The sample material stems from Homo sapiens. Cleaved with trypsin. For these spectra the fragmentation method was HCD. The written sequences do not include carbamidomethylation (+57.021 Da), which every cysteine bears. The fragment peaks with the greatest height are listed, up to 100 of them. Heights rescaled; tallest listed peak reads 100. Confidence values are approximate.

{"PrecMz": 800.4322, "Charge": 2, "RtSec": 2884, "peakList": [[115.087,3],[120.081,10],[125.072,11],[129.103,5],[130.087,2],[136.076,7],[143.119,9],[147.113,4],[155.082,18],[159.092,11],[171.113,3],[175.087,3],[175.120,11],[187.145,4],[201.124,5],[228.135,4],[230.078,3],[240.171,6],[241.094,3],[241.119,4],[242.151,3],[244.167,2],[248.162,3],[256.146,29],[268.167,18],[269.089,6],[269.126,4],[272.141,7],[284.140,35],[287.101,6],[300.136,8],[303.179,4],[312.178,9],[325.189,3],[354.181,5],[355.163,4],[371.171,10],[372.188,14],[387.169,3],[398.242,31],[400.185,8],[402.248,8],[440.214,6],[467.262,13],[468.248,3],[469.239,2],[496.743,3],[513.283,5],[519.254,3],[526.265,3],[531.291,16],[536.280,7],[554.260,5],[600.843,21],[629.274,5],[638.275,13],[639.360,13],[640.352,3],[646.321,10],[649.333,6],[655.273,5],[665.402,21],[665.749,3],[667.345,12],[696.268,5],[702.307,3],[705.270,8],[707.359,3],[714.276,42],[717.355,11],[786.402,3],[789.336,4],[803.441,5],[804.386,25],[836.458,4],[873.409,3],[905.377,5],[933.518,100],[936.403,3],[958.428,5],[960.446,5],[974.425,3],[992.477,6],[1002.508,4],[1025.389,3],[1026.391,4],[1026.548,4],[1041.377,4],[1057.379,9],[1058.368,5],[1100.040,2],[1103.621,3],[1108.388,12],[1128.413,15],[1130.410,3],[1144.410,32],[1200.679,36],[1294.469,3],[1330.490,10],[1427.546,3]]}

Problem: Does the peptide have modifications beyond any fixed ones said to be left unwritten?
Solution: No modifications to list.

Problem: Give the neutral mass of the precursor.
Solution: 1598.850 Da, obtained as 2 × (m/z − 1.00728).

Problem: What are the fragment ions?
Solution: [(147.113, "y(1) +K"), (244.167, "y(2) +P"), (398.242, "y(4) +PG"), (665.402, "y(7) +PGL"), (933.518, "y(10) +PGN"), (467.262, "y(10)++"), (1103.621, "y(12) +GI"), (1200.679, "y(13) +P"), (600.843, "y(13)++"), (230.078, "b(3) +GDG"), (287.101, "b(4) +G"), (400.185, "b(5) +L"), (554.260, "b(7) +PG"), (667.345, "b(8) +I"), (129.103, "y(1)-H2O"), (130.087, "y(1)-NH3"), (269.089, "b(4)-H2O"), (649.333, "b(8)-H2O"), (372.188, "a(5)"), (526.265, "a(7)"), (228.135, "GGL internal"), (268.167, "GLP internal"), (269.126, "PGN internal"), (325.189, "GGLP internal")]

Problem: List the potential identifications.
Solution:
#1 GDGGLPGIPGNPGLPGPK: 99%

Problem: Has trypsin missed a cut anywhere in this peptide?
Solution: Zero.

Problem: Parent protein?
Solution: Collagen alpha-5(IV) chain (COL4A5, P29400), residues 1205 to 1222.